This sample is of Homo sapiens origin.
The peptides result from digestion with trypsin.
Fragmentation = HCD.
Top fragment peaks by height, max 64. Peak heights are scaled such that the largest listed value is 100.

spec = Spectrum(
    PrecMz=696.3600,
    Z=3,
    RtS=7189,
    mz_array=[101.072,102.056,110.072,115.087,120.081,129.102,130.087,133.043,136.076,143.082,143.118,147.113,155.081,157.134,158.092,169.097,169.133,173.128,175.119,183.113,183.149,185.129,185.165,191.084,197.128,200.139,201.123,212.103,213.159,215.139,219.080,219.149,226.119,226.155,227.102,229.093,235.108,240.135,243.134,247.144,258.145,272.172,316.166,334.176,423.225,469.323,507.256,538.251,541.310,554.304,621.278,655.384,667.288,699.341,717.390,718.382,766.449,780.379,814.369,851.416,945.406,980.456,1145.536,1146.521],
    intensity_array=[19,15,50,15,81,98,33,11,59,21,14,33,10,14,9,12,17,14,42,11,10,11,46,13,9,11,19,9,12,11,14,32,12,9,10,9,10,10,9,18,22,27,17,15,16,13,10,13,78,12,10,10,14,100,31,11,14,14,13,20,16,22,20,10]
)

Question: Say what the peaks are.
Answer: 147.11: y1 +K, 423.23: y3 +FE, 538.25: y4 +D, 667.29: y5 +E, 780.38: y6 +L, 851.42: y7 +A, 980.46: y8 +E, 213.16: b2 +LV, 541.31: b5 +GRD, 766.45: b7 +PK, 129.10: y1-H2O, 130.09: y1-NH3, 258.15: y2-H2O, 185.17: a2, 102.06: E immonium, 120.08: F immonium

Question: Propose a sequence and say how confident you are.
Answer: LVGRDPKNNLEALEDFEK (very likely)